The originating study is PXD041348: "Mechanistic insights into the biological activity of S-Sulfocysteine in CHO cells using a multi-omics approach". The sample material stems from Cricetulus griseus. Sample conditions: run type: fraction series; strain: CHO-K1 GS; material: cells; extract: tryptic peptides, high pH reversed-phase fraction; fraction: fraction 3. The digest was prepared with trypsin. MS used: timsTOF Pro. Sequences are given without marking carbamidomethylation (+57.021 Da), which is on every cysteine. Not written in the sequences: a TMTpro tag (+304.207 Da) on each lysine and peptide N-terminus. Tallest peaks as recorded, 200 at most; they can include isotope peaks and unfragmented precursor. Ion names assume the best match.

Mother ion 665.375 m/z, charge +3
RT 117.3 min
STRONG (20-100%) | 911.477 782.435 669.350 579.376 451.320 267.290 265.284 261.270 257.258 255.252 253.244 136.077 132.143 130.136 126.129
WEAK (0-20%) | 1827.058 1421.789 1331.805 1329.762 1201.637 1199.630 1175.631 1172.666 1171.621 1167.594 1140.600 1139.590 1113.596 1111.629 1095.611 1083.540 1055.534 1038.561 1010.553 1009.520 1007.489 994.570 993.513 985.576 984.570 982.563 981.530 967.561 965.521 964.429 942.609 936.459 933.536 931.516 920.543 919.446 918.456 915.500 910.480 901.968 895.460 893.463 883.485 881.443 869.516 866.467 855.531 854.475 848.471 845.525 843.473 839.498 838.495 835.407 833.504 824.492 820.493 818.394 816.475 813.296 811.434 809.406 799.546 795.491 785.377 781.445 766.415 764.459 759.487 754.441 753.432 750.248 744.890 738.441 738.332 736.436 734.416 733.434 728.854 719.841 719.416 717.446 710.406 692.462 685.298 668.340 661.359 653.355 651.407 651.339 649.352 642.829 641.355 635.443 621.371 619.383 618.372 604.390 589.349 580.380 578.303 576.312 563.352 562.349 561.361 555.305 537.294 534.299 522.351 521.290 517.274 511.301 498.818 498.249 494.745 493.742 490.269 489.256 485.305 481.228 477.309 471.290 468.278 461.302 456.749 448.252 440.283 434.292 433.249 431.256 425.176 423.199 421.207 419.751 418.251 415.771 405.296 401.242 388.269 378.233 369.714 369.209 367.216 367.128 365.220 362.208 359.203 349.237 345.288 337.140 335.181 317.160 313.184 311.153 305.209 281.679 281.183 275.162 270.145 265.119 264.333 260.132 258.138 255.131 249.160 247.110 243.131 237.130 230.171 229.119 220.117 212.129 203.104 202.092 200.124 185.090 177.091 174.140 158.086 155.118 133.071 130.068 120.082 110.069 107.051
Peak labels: 451.320 (y1 +K) | 579.376 (y2 +Q) | 692.462 (y3 +L) | 855.531 (y4 +Y) | 984.570 (y5 +E) | 468.278 (b1 +Y) | 555.305 (b2 +S) | 669.350 (b3 +N) | 782.435 (b4 +L) | 911.477 (b5 +E) | 1010.553 (b6 +V) | 1139.590 (b7 +E) | 434.292 (y1-NH3) | 562.349 (y2-NH3) | 281.679 (y2-NH3^2) | 838.495 (y4-NH3) | 419.751 (y4-NH3^2) | 1421.789 (y9-H2O) | 537.294 (b2-H2O) | 651.339 (b3-H2O) | 893.463 (b5-H2O) | 993.513 (b6-NH3) | 440.283 (a1) | 641.355 (a3) | 754.441 (a4) | 883.485 (a5) | 136.077 (immonium Y) | 126.129 (reporter ion) | 130.136 (reporter ion) | 132.143 (reporter ion) | 563.352 (y2-NH3+i) | 580.380 (y2+i) | 839.498 (y4-NH3+i) | 1140.600 (b7+i)
Candidate: YSNLEVEYLQK
Chance of being right: 99%
Not ruled out: none
Molecular formula: C79[13C]14H146N16[15N]4O27
Calculated monoisotopic mass: 1993.1017 Da
Precursor neutral mass: 1993.103 Da
Likely interfering peptide: TQDGETALQLAIK (3+), giving 635.443 (y3) | 649.352 (b3) | 835.407 (b5) | 936.459 (b6) | 1007.489 (b7)